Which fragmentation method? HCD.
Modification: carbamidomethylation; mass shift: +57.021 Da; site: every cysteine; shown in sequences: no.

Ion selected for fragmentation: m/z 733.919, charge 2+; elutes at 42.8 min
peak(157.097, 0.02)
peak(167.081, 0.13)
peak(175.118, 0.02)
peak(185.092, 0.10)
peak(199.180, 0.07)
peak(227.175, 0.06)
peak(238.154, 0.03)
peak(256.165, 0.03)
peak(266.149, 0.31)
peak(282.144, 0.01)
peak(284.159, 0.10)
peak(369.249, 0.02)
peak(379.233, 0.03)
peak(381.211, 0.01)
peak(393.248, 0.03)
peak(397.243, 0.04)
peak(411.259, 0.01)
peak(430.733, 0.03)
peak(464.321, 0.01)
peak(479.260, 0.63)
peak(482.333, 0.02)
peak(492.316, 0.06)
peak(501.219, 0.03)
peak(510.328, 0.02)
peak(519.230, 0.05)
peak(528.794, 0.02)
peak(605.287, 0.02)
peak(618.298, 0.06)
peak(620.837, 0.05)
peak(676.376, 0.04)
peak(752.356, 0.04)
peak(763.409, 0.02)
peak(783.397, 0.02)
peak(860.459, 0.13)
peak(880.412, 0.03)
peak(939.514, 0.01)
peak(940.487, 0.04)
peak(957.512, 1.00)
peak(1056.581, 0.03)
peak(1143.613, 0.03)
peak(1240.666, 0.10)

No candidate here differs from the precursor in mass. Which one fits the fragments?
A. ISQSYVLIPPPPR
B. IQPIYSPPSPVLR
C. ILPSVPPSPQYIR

C
The b and y ion matches total 1 for A, 1 for B and 15 for C.

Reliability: 99%
Interpreted peaks: y8 (957.512) | y8²⁺ (479.260) | int(PSV-H2O) (266.149) | int(PS-H2O) (167.081) | y7 (860.459) | int(PS) (185.092) | y11 (1240.666) | int(PSV) (284.159) | a2 (199.180) | b5-H2O (492.316) | b2 (227.175) | y11²⁺ (620.837) | int(LPSV) (397.243) | y5 (676.376) | y8-NH3 (940.487) | y10 (1143.613) | b4-H2O (393.248) | y9 (1056.581) | y7²⁺ (430.733) | y6 (763.409) | b5 (510.328) | a5 (482.333) | int(PS-CO) (157.097) | y1 (175.118) | y9²⁺ (528.794) | int(PPS) (282.144) | int(PSVP) (381.211) | b4 (411.259)